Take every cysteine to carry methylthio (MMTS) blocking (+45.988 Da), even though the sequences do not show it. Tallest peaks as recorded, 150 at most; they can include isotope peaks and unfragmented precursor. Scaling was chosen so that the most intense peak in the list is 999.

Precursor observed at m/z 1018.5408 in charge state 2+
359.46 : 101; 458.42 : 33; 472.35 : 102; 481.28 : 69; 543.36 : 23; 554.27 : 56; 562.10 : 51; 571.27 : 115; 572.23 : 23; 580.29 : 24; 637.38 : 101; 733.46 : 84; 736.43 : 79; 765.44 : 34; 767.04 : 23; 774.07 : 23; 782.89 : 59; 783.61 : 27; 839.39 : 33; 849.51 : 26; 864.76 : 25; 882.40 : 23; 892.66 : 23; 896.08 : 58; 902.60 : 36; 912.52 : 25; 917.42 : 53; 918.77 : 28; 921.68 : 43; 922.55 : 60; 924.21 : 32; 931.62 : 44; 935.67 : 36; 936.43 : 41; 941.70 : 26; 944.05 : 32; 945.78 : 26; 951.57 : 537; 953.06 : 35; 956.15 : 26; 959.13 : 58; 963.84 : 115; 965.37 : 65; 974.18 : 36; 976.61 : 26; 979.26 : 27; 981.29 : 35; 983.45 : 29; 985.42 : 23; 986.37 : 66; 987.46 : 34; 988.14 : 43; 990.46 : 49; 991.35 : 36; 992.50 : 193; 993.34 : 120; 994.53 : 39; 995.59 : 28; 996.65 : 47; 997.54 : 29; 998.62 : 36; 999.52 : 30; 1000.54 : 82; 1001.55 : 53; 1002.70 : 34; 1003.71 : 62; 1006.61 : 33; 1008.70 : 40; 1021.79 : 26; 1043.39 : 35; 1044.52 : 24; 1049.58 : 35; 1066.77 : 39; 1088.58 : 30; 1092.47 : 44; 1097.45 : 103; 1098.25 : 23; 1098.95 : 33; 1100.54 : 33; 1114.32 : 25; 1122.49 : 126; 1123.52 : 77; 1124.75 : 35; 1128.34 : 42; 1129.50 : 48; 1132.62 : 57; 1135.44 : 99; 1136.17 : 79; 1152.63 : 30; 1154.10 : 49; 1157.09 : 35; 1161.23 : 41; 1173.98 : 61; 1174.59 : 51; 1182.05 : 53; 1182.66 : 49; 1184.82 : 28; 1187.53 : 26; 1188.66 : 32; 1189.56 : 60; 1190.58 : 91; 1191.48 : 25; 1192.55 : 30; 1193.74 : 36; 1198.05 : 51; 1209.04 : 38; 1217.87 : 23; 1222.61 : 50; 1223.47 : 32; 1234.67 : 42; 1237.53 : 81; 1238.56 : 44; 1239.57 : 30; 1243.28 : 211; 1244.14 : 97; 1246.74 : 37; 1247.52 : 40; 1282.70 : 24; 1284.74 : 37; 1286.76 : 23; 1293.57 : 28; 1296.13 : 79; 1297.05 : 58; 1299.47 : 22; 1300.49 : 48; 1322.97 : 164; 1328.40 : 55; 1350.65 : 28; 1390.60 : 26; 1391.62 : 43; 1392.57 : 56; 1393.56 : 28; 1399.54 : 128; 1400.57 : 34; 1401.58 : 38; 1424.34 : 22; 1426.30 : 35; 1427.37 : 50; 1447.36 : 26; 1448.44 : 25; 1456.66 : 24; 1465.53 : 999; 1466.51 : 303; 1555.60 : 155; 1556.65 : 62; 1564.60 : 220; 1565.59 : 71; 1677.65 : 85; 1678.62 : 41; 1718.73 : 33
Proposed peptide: NMIIVPEM[Oxidation]VGSIVGVYNGK
Confidence: 0.90
Mods: oxidation on M8 | Formula: C90H150N22O27S2 | Intensity explained: 31% | Backbone bonds with an ion: 12 of 18 | Protein match: 40S ribosomal protein S15 (BEMITA_LOCUS636, A0A9N9ZZP3) | Residues: 84-102 | Species: Bemisia tabaci | Measured neutral mass: 2035.067 Da | Residues whose order the peaks leave open: N1-I3, P6-M8, N17-K19
Fragment assignments: 472.35 (b4), 554.27 (b5-NH3), 571.27 (b5), 572.23 (b5 isotope), 637.38 (y6), 733.46 (y14^2), 936.43 (y9), 1043.39 (b9), 1044.52 (b9 isotope), 1092.47 (y11), 1187.53 (b11), 1300.49 (b12), 1399.54 (b13), 1400.57 (b13 isotope), 1456.66 (b14), 1465.53 (y14), 1466.51 (y14 isotope), 1555.60 (b15), 1556.65 (b15 isotope), 1564.60 (y15), 1565.59 (y15 isotope), 1677.65 (y16), 1678.62 (y16 isotope), 1718.73 (b16)

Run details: The sample comes from Bemisia tabaci. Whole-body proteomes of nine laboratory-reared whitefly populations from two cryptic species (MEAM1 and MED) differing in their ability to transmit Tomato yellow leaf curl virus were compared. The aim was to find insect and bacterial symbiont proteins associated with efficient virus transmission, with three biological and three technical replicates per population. Conditions of this sample: material: whole adult insects; medium: cotton seedlings. The peptides result from digestion with trypsin. Measured on LTQ Orbitrap Velos. Expect fragment mass errors of up to 0.5 m/z.